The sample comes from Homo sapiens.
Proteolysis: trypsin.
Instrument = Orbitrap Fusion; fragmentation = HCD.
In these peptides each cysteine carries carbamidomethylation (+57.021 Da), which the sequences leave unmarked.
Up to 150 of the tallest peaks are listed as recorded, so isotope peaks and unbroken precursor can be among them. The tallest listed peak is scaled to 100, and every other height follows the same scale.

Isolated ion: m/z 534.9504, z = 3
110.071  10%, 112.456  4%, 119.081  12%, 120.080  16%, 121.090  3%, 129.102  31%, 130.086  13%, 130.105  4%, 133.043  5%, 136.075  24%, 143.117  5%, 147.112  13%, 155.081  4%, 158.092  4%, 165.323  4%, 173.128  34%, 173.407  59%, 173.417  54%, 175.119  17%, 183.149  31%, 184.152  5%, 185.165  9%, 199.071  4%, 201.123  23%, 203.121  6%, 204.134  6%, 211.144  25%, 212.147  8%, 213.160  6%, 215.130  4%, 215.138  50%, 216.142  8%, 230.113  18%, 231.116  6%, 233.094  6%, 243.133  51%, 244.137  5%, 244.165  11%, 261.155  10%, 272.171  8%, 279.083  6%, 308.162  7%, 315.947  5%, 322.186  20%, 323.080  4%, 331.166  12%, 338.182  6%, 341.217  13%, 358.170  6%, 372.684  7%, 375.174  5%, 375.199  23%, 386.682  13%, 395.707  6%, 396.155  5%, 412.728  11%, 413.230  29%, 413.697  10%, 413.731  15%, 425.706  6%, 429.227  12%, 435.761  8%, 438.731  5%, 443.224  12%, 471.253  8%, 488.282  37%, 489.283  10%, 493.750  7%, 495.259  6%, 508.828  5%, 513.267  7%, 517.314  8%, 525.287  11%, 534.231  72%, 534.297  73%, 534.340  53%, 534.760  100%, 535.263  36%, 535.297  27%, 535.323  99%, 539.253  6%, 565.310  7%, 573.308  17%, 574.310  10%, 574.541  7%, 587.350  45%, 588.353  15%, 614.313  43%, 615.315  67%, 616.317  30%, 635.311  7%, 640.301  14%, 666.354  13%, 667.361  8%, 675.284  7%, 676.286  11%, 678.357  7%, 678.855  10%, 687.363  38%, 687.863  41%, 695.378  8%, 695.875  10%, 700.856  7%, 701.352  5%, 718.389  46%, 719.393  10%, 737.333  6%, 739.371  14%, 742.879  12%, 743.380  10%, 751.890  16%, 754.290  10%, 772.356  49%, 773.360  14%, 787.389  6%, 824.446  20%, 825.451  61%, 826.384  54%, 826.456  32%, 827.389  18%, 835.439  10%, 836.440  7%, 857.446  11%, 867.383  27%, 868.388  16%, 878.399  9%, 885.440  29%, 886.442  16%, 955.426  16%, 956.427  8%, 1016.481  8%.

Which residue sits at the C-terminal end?
Lysine, i.e. K.

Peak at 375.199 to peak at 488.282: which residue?
The observed gap, 113.083, agrees with the residue mass of leucine or isoleucine (L/I), 113.084.

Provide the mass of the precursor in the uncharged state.
It is 1601.829 Da, since (m/z − 1.00728) × 3 gives that value.

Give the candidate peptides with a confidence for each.
TQEREQIMVLNNK
Estimated confidence: confident

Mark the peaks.
129.102 (y(1)-H2O+); 130.086 (y(1)-NH3+); 130.105 (y(1)-H2O+ M+1); 147.112 (y(1)+); 230.113 (b(2)+); 231.116 (b(2)+ M+1); 261.155 (y(2)+); 358.170 (y(3)-NH3+); 375.199 (y(3)+); 386.682 (b(6)++); 443.224 (b(7)++); 471.253 (y(4)-NH3+); 488.282 (y(4)+); 489.283 (y(4)+ M+1); 587.350 (y(5)+); 588.353 (y(5)+ M+1); 678.357 (y(11)-H2O++); 678.855 (y(11)-NH3++); 687.363 (y(11)++); 687.863 (y(11)++ M+1); 718.389 (y(6)+); 719.393 (y(6)+ M+1); 742.879 (y(12)-NH3++); 743.380 (y(12)-NH3++ M+1); 772.356 (b(6)+); 773.360 (b(6)+ M+1); 857.446 (a(7)+); 885.440 (b(7)+); 886.442 (b(7)+ M+1); 1016.481 (b(8)+)

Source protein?
Keratin, type II cytoskeletal 1b (KRT77, Q7Z794), residues 162 to 174.

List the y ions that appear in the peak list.
y1, y2, y3, y4, y5, y6 and y11.

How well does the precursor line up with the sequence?
Calculation gives m/z 534.9471, hence an error of +6.1 ppm.

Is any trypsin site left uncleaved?
Count: 1. Location: after R4.